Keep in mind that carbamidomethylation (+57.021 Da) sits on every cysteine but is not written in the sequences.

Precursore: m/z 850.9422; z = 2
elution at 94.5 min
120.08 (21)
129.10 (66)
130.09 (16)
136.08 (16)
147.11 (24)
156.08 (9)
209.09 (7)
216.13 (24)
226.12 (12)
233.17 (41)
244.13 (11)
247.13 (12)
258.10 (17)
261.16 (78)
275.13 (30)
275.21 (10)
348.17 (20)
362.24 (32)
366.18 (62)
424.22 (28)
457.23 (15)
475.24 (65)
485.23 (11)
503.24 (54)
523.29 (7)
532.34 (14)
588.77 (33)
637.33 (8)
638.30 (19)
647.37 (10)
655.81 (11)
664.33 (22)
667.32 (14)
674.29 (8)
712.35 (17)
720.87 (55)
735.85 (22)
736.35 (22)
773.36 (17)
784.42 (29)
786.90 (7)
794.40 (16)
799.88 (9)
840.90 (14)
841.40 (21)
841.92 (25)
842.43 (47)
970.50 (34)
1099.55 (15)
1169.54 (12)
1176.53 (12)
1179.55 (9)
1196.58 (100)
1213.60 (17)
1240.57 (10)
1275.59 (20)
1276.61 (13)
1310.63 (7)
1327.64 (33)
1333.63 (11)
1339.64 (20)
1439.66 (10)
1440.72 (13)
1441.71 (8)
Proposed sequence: LFINNEWHDAVSKK, firm, 99%
Theoretical neutral mass: 1699.8682 Da; Precursor mass error: +1.0 ppm; Bonds covered: 13 of 13; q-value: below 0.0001; Protein match: Aldehyde dehydrogenase X, mitochondrial (Aldh1b1, Q9CZS1); Location: 41-54; Organism: Mus musculus
Annotation:
120.08 (21) "immonium F"
129.10 (66) "y1-H2O"
130.09 (16) "y1-NH3"
136.08 (16) "unknown"
147.11 (24) "y1"
156.08 (9) "unknown"
209.09 (7) "unknown"
216.13 (24) "internal-SK"
226.12 (12) "unknown"
233.17 (41) "a2"
244.13 (11) "unknown"
247.13 (12) "unknown"
258.10 (17) "unknown"
261.16 (78) "b2"
275.13 (30) "unknown"
275.21 (10) "y2"
348.17 (20) "unknown"
362.24 (32) "y3"
366.18 (62) "unknown"
424.22 (28) "unknown"
457.23 (15) "unknown"
475.24 (65) "unknown"
485.23 (11) "unknown"
503.24 (54) "unknown"
523.29 (7) "unknown"
532.34 (14) "y5"
588.77 (33) "unknown"
637.33 (8) "unknown"
638.30 (19) "unknown"
647.37 (10) "y6"
655.81 (11) "y11-NH3++"
664.33 (22) "y11++"
667.32 (14) "unknown"
674.29 (8) "unknown"
712.35 (17) "y12-NH3++"
720.87 (55) "y12++"
735.85 (22) "unknown"
736.35 (22) "unknown"
773.36 (17) "unknown"
784.42 (29) "y7"
786.90 (7) "unknown"
794.40 (16) "y13++"
799.88 (9) "unknown"
840.90 (14) "unknown"
841.40 (21) "unknown"
841.92 (25) "prec-H2O++"
842.43 (47) "prec-NH3++"
970.50 (34) "y8"
1099.55 (15) "y9"
1169.54 (12) "b9"
1176.53 (12) "unknown"
1179.55 (9) "unknown"
1196.58 (100) "y10-NH3"
1213.60 (17) "y10"
1240.57 (10) "b10"
1275.59 (20) "unknown"
1276.61 (13) "unknown"
1310.63 (7) "y11-NH3"
1327.64 (33) "y11"
1333.63 (11) "unknown"
1339.64 (20) "b11"
1439.66 (10) "unknown"
1440.72 (13) "y12"
1441.71 (8) "unknown"
Probably mixed in: LDHHPEWFNVYNK, charge 2, m/z 849.91; its peaks: 366.18 = b3, 424.22 = y3, 503.24 = b4, 523.29 = y4, 637.33 = y5, 1176.53 = b9, 1275.59 = b10, 1333.63 = y10

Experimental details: The sample comes from Mus musculus. Sample details: material: primary hepatocytes; genotype: liver-specific Cluh knockout. The sample was digested using trypsin. Spectra from Q Exactive, fragmentation method HCD.